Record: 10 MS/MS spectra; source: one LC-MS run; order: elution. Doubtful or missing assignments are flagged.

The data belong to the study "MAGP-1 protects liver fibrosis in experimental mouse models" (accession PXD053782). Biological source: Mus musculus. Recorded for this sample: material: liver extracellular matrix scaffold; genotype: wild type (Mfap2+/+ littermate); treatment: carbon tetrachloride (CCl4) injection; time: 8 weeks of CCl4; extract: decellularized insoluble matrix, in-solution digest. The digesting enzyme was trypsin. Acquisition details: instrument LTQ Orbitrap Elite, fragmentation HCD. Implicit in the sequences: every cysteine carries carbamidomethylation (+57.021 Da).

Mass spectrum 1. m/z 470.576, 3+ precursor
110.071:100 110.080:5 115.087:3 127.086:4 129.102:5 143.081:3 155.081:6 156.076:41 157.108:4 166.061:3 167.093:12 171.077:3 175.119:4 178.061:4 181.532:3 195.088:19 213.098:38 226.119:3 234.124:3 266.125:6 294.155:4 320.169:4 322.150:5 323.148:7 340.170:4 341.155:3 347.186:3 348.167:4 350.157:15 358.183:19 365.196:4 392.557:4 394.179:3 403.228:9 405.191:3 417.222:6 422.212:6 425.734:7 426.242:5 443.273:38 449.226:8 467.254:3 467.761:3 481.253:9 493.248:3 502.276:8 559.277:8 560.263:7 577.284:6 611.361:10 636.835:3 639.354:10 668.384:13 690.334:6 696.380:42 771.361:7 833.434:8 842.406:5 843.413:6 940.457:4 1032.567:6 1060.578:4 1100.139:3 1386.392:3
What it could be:
  RGGSLPAGHQVHGH (prob. 99%)
Modifications: none
Monoisotopic mass: 1408.7072 Da
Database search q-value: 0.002
Organism: Mus musculus
Precursor neutral mass: 1408.706 Da
Peptide ends: one end was not made by the enzyme
Fragment ions: 156.076 (y1+), 213.098 (y2+), 350.157 (y3+), 449.226 (y4+), 577.284 (y5+), 771.361 (y7+), 842.406 (y8+), 358.183 (b4+), 639.354 (b7+), 696.380 (b8+), 833.434 (b9+), 417.222 (b9++), 481.253 (b10++), 1060.578 (b11+), 195.088 (y2-H2O+), 560.263 (y5-NH3+), 340.170 (b4-H2O+), 341.155 (b4-NH3+), 611.361 (a7+), 668.384 (a8+), 1032.567 (a11+), 226.119 (internal-PAG), 266.125 (internal-HQ), 294.155 (internal-VHG), 323.148 (internal-GHQ), 365.196 (internal-HQV), 422.212 (internal-GHQV), 110.071 (immonium H)

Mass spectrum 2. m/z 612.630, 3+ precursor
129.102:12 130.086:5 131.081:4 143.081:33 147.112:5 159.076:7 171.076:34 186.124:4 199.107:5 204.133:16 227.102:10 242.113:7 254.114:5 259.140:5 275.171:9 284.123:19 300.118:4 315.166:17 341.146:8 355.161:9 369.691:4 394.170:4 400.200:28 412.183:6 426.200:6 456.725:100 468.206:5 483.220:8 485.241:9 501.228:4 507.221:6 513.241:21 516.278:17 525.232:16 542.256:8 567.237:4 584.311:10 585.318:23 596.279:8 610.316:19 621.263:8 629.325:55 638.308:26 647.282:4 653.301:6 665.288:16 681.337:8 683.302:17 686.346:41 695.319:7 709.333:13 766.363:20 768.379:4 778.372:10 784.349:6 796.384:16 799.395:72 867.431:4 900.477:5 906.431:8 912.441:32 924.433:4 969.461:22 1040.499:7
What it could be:
  TGPP[Oxidation]GP[Oxidation]SGIAGP[Oxidation]P[Oxidation]GP[Oxidation]P[Oxidation]GAAGK (prob. 40%)
  TGP[Oxidation]P[Oxidation]GPSGIAGP[Oxidation]P[Oxidation]GP[Oxidation]P[Oxidation]GAAGK (prob. 20%)
  TGP[Oxidation]PGP[Oxidation]SGIAGP[Oxidation]P[Oxidation]GP[Oxidation]P[Oxidation]GAAGK (prob. 10%)
Precursor neutral mass: 1834.868 Da
Fragment ions for the first candidate: 147.112 (y1+), 204.133 (y2+), 275.171 (y3+), 516.278 (y6+), 629.325 (y7+), 315.166 (y7++), 686.346 (y8+), 799.395 (y9+), 400.200 (y9++), 912.441 (y10+), 456.725 (y10++), 969.461 (y11+), 485.241 (y11++), 1040.499 (y12+), 159.076 (b2+), 426.200 (b5+), 683.302 (b8+), 796.384 (b9+), 924.433 (b11+), 129.102 (y1-H2O+), 130.086 (y1-NH3+), 186.124 (y2-H2O+), 665.288 (b8-H2O+), 778.372 (b9-H2O+), 906.431 (b11-H2O+), 131.081 (a2+), 143.081 (internal-AA), 171.076 (internal-P[Oxidation]G), 199.107 (internal-P[Oxidation]P[Oxidation]-CO), 227.102 (internal-P[Oxidation]P[Oxidation]), 242.113 (internal-AGP[Oxidation]), 284.123 (internal-P[Oxidation]GP[Oxidation]), 341.146 (internal-GP[Oxidation]P[Oxidation]G), 355.161 (internal-AGP[Oxidation]P[Oxidation]), 468.206 (internal-PP[Oxidation]GP[Oxidation]S), 483.220 (internal-P[Oxidation]P[Oxidation]GAAG), 525.232 (internal-PP[Oxidation]GP[Oxidation]SG), 567.237 (internal-P[Oxidation]P[Oxidation]GP[Oxidation]P[Oxidation]G)

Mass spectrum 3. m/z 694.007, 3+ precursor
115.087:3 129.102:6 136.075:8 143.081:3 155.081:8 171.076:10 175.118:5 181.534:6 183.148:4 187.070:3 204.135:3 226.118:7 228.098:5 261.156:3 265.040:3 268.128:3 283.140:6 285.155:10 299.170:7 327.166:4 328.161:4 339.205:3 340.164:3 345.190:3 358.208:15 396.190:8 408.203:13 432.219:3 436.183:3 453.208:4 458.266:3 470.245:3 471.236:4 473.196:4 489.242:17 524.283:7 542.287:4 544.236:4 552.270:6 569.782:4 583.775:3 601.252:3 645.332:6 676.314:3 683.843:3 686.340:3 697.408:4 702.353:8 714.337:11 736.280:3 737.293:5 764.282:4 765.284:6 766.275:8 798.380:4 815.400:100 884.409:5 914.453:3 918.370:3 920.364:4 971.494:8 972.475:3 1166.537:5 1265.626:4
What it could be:
  GDKGDAGLP[Oxidation]GPQGVP[Oxidation]GGVGSP[Oxidation]GR (prob. 75%)
Precursor neutral mass: 2078.999 Da
Fragment ions: 175.118 (y1+), 345.190 (y3+), 432.219 (y4+), 489.242 (y5+), 645.332 (y7+), 702.353 (y8+), 815.400 (y9+), 408.203 (y9++), 914.453 (y10+), 971.494 (y11+), 683.843 (y15++), 473.196 (b5+), 544.236 (b6+), 601.252 (b7+), 714.337 (b8+), 884.409 (b10+), 1166.537 (b13+), 583.775 (b13++), 1265.626 (b14+), 328.161 (y3-NH3+), 471.236 (y5-H2O+), 798.380 (y9-NH3+), 283.140 (b3-H2O+), 340.164 (b4-H2O+), 171.076 (b4-NH3++), 228.098 (b5-H2O++), 155.081 (internal-GP), 187.070 (internal-DA), 226.118 (internal-PQ), 268.128 (internal-P[Oxidation]GP), 285.155 (internal-QGV), 327.166 (internal-GVP[Oxidation]G), 396.190 (internal-P[Oxidation]GPQ), 453.208 (internal-P[Oxidation]GPQG)

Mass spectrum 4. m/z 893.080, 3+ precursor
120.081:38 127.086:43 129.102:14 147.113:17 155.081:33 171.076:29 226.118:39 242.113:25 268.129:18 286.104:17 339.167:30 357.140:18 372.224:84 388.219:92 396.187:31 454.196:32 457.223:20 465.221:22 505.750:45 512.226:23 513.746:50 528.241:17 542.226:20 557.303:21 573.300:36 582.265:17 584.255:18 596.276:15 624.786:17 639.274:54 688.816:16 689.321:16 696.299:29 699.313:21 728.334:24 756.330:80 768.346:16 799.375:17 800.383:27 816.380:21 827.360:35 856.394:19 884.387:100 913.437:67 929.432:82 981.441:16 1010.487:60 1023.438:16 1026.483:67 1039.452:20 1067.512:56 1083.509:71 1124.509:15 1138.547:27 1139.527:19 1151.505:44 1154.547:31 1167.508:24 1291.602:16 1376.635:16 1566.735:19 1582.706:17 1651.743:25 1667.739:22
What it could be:
  GAP[Oxidation]GDRGEAGPP[Oxidation]GPAGFAGPP[Oxidation]GADGQP[Oxidation]GAK (prob. 65%)
  GAP[Oxidation]GDRGEAGPP[Oxidation]GPAGFAGP[Oxidation]PGADGQP[Oxidation]GAK (prob. 5%)
Precursor neutral mass: 2676.218 Da
Fragment ions for the first candidate: 147.113 (y1+), 388.219 (y4+), 573.300 (y6+), 816.380 (y9+), 929.432 (y10+), 465.221 (y10++), 1026.483 (y11+), 513.746 (y11++), 1083.509 (y12+), 1154.547 (y13+), 242.113 (b3+), 756.330 (b8+), 827.360 (b9+), 884.387 (b10+), 981.441 (b11+), 1151.505 (b13+), 624.786 (b14++), 1376.635 (b16+), 688.816 (b16++), 1651.743 (b19+), 129.102 (y1-H2O+), 1566.735 (y18-NH3+), 728.334 (a8+), 799.375 (a9+), 856.394 (a10+), 127.086 (internal-GP-CO), 155.081 (internal-GP), 171.076 (internal-P[Oxidation]G), 226.118 (internal-AGP), 268.129 (internal-GPP[Oxidation]), 286.104 (internal-P[Oxidation]GD), 339.167 (internal-AGPP[Oxidation]), 357.140 (internal-AP[Oxidation]GD), 396.187 (internal-P[Oxidation]GPAG), 454.196 (internal-PP[Oxidation]GAD), 120.081 (immonium F), 689.321 (b16++ isotope)

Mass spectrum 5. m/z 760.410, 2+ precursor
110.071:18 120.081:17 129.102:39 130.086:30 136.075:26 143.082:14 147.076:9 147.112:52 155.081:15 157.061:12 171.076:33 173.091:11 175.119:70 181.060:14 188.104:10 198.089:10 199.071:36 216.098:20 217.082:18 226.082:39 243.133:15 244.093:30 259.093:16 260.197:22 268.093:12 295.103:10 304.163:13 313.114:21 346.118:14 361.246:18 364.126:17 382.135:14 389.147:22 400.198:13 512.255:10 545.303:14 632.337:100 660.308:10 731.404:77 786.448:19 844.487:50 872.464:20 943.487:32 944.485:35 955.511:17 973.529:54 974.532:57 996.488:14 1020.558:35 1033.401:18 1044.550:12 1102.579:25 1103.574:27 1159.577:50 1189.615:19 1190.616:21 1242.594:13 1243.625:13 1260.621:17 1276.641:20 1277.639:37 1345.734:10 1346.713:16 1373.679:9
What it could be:
  S[Formyl]QRPYVLTADTLK (prob. 40%)
  [Formyl]-SQRPYVLTADTLK (prob. 35%)
Precursor neutral mass: 1518.805 Da
Fragment ions for the first candidate: 147.112 (y1+), 260.197 (y2+), 361.246 (y3+), 244.093 (b2+), 400.198 (b3+), 660.308 (b5+), 872.464 (b7+), 973.529 (b8+), 1044.550 (b9+), 1159.577 (b10+), 1260.621 (b11+), 129.102 (y1-H2O+), 130.086 (y1-NH3+), 226.082 (b2-H2O+), 955.511 (b8-H2O+), 1242.594 (b11-H2O+), 216.098 (a2+), 136.075 (immonium Y), 974.532 (b8+ isotope)

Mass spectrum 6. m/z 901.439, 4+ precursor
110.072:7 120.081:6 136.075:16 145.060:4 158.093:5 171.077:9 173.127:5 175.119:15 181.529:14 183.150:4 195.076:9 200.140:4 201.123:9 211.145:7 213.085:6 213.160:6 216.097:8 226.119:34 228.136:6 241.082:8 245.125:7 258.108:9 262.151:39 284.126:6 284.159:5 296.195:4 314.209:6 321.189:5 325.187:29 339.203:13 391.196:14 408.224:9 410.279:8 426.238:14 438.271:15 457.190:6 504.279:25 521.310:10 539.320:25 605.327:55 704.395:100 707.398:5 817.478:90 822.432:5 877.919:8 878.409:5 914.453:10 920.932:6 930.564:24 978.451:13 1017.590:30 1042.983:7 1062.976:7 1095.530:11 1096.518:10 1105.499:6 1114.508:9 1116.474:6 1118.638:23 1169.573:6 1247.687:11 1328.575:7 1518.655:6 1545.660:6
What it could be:
  IPQVTPADSGEYVCHVSN[Deamidated]GAGSQETSLIVTIESR (prob. 85%)
Modifications: deamidation on N18
Monoisotopic mass: 3601.7206 Da
Organism: Mus musculus
Precursor neutral mass: 3601.727 Da
Fragment ions: 175.119 (y1+), 262.151 (y2+), 391.196 (y3+), 504.279 (y4+), 605.327 (y5+), 704.395 (y6+), 817.478 (y7+), 930.564 (y8+), 1017.590 (y9+), 1118.638 (y10+), 1247.687 (y11+), 211.145 (b2+), 339.203 (b3+), 438.271 (b4+), 539.320 (b5+), 822.432 (b8+), 1095.530 (b11+), 920.932 (b17++), 978.451 (b18++), 1114.508 (b22++), 158.093 (y1-NH3+), 245.125 (y2-NH3+), 321.189 (b3-H2O+), 521.310 (b5-H2O+), 1105.499 (b22-H2O++), 1328.575 (b26-NH3++), 183.150 (a2+), 410.279 (a4+), 145.060 (internal-SG), 173.127 (internal-VT-CO), 200.140 (internal-QV-CO), 201.123 (internal-VT), 213.160 (internal-IV), 216.097 (internal-SQ), 226.119 (internal-PQ), 228.136 (internal-QV), 258.108 (internal-QE), 284.126 (internal-PAD), 296.195 (internal-SLI-H2O), 314.209 (internal-SLI), 325.187 (internal-PQV), 426.238 (internal-PQVT), 110.072 (immonium H), 136.075 (immonium Y)

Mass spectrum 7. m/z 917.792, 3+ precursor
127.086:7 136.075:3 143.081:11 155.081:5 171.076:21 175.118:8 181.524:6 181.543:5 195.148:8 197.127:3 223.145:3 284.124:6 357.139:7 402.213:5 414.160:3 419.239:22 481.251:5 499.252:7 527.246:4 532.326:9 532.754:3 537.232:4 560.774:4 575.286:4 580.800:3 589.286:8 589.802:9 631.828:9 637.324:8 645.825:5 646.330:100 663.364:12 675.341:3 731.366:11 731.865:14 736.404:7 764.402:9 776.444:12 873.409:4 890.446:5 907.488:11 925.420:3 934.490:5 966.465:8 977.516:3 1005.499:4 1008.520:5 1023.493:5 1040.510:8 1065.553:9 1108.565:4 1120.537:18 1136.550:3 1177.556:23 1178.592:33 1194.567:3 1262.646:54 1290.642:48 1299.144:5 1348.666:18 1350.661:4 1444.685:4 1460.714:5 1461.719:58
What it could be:
  GPP[Oxidation]GRP[Oxidation]GLP[Oxidation]GADGLP[Oxidation]GP[Oxidation]P[Oxidation]GTMLMLPFR (prob. 75%)
Precursor neutral mass: 2750.354 Da
Fragment ions: 175.118 (y1+), 419.239 (y3+), 532.326 (y4+), 663.364 (y5+), 776.444 (y6+), 907.488 (y7+), 1008.520 (y8+), 1065.553 (y9+), 1178.592 (y10+), 589.802 (y10++), 646.330 (y11++), 1348.666 (y12+), 1461.719 (y13+), 731.366 (y13++), 1299.144 (y25++), 155.081 (b2+), 481.251 (b5+), 764.402 (b8+), 1005.499 (b11+), 1120.537 (b12+), 560.774 (b12++), 1177.556 (b13+), 589.286 (b13++), 1290.642 (b14+), 645.825 (b14++), 1460.714 (b16+), 402.213 (y3-NH3+), 890.446 (y7-NH3+), 580.800 (y10-H2O++), 1444.685 (y13-NH3+), 127.086 (a2+), 736.404 (a8+), 977.516 (a11+), 1262.646 (a14+), 143.081 (internal-P[Oxidation]G-CO), 171.076 (internal-P[Oxidation]G), 284.124 (internal-P[Oxidation]GP[Oxidation]), 357.139 (internal-P[Oxidation]GAD), 414.160 (internal-P[Oxidation]GADG), 527.246 (internal-P[Oxidation]GADGL), 731.865 (y13++ isotope)

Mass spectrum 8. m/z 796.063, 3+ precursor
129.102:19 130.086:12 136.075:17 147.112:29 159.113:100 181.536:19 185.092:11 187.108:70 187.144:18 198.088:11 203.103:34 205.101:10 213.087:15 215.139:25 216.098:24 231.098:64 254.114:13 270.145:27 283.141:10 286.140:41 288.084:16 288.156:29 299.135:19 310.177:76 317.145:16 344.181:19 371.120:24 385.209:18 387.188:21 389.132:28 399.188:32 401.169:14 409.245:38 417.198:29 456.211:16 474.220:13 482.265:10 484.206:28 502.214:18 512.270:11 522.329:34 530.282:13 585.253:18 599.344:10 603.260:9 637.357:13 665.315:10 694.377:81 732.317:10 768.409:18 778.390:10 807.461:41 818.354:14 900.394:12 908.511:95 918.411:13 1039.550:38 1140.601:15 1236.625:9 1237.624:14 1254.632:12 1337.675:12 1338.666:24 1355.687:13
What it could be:
  SVTELN[Deamidated]GDTITNTMTLGDIVYK (prob. 90%)
Modifications: deamidation on N6
Monoisotopic mass: 2385.1621 Da
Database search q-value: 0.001
Organism: Mus musculus
Precursor neutral mass: 2385.167 Da
Fragment ions: 147.112 (y1+), 310.177 (y2+), 409.245 (y3+), 522.329 (y4+), 637.357 (y5+), 694.377 (y6+), 807.461 (y7+), 908.511 (y8+), 1039.550 (y9+), 1140.601 (y10+), 1254.632 (y11+), 1355.687 (y12+), 187.108 (b2+), 288.156 (b3+), 417.198 (b4+), 530.282 (b5+), 918.411 (b9+), 129.102 (y1-H2O+), 130.086 (y1-NH3+), 1236.625 (y11-H2O+), 1237.624 (y11-NH3+), 1337.675 (y12-H2O+), 1338.666 (y12-NH3+), 270.145 (b3-H2O+), 399.188 (b4-H2O+), 512.270 (b5-H2O+), 900.394 (b9-H2O+), 159.113 (a2+), 187.144 (internal-TI-CO), 198.088 (internal-TN-H2O), 203.103 (internal-TE-CO), 213.087 (internal-TE-H2O), 215.139 (internal-TI), 216.098 (internal-TN), 231.098 (internal-TE), 286.140 (internal-LN[Deamidated]G), 288.084 (internal-N[Deamidated]GD), 299.135 (internal-TNT-H2O), 317.145 (internal-TNT), 344.181 (internal-TEL), 385.209 (internal-GDIV), 387.188 (internal-GDTI), 389.132 (internal-N[Deamidated]GDT), 401.169 (internal-LN[Deamidated]GD), 136.075 (immonium Y)

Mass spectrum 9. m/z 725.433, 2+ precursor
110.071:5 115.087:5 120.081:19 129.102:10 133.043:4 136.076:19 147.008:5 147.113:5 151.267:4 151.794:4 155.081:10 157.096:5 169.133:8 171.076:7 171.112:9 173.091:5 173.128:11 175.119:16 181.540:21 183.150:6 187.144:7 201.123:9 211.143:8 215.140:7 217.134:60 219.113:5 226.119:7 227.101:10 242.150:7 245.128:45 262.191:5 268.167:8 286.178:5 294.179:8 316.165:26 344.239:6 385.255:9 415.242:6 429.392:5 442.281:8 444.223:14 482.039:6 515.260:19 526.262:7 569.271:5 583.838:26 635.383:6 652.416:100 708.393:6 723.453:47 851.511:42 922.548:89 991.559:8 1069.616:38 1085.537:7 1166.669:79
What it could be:
  LGIPFAQAPLGPLR (prob. 99%)
Modifications: none
Monoisotopic mass: 1448.8504 Da
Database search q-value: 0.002
Organism: Mus musculus
Precursor neutral mass: 1448.851 Da
Peptide ends: one end was not made by the enzyme
Fragment ions: 175.119 (y1+), 385.255 (y3+), 442.281 (y4+), 652.416 (y6+), 723.453 (y7+), 851.511 (y8+), 922.548 (y9+), 1069.616 (y10+), 1166.669 (y11+), 583.838 (y11++), 171.112 (b2+), 635.383 (y6-NH3+), 991.559 (b10-NH3+), 155.081 (internal-GP), 183.150 (internal-IP-CO), 211.143 (internal-IP), 217.134 (internal-PF-CO), 219.113 (internal-FA), 245.128 (internal-PF), 268.167 (internal-GIP), 316.165 (internal-PFA), 444.223 (internal-PFAQ), 515.260 (internal-PFAQA), 120.081 (immonium F)

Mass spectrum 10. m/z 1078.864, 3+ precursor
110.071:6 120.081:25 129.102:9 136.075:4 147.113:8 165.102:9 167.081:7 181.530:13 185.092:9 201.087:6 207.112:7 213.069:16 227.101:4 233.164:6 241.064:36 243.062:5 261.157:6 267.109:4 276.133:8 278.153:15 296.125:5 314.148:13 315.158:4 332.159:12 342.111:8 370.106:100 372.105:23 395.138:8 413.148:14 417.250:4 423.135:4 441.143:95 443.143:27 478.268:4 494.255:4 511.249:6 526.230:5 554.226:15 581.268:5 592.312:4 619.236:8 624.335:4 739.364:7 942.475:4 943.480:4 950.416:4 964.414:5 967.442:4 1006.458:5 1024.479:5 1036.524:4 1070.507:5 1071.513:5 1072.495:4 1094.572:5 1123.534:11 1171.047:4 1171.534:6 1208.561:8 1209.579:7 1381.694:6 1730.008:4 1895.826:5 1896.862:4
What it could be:
  LSHNELADSGVPGNSFN[Deamidated]ISSLLELDLSYNK (prob. 50%)
  LSHNELADSGVPGN[Deamidated]SFNISSLLELDLSYNK (prob. 35%)
Organism: Mus musculus
Precursor neutral mass: 3233.570 Da
Fragment ions for the first candidate: 147.113 (y1+), 261.157 (y2+), 511.249 (y4+), 624.335 (y5+), 739.364 (y6+), 1094.572 (y9+), 581.268 (b5+), 967.442 (b9+), 1024.479 (b10+), 1123.534 (b11+), 129.102 (y1-H2O+), 950.416 (b9-NH3+), 1006.458 (b10-H2O+), 110.071 (immonium H), 120.081 (immonium F), 136.075 (immonium Y)